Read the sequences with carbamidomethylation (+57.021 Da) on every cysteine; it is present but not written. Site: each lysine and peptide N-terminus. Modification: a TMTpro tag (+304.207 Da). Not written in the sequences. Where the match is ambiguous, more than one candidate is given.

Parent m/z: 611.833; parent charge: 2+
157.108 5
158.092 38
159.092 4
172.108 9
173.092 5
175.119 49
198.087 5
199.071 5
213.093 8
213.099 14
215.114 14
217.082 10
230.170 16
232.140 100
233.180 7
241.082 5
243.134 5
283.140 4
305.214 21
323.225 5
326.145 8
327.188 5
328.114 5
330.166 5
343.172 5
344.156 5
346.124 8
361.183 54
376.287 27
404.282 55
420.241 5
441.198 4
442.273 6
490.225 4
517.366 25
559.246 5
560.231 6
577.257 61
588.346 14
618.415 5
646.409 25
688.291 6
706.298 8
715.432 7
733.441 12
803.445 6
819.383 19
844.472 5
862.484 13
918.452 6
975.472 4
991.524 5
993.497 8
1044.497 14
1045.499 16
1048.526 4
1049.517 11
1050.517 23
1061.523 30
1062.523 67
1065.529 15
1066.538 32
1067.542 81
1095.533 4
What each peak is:
175.119,y_1 +R
232.140,y_2 +G
361.183,y_3 +E
490.225,y_4 +E
577.257,y_5 +S
706.298,y_6 +E
819.383,y_7 +L
404.282,b_1 +V
517.366,b_2 +L
646.409,b_3 +E
733.441,b_4 +S
862.484,b_5 +E
991.524,b_6 +E
157.108,y_1-H2O
158.092,y_1-NH3
215.114,y_2-NH3
343.172,y_3-H2O
344.156,y_3-NH3
559.246,y_5-H2O
560.231,y_5-NH3
688.291,y_6-H2O
715.432,b_4-H2O
844.472,b_5-H2O
376.287,a_1
618.415,a_3
199.071,internal-ES-H2O
217.082,internal-ES
243.134,internal-LE
328.114,internal-ESE-H2O
330.166,internal-LES
346.124,internal-ESE
305.214,whole tag
Suggested sequence: VLESEEGR (confidence 99%)
Formula: C45[13C]7H88N12[15N]2O19
Monoisotopic mass: 1221.6526 Da
Matched intensity: 58%
Taxon: Rattus norvegicus
Residues whose order the peaks leave open: none

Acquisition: This one is from Rattus norvegicus. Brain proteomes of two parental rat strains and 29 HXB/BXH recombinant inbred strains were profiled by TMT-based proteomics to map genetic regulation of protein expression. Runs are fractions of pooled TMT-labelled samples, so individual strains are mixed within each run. Sample conditions: material: whole brain. For digestion, trypsin was used. How were the spectra acquired? On Orbitrap Fusion, using HCD.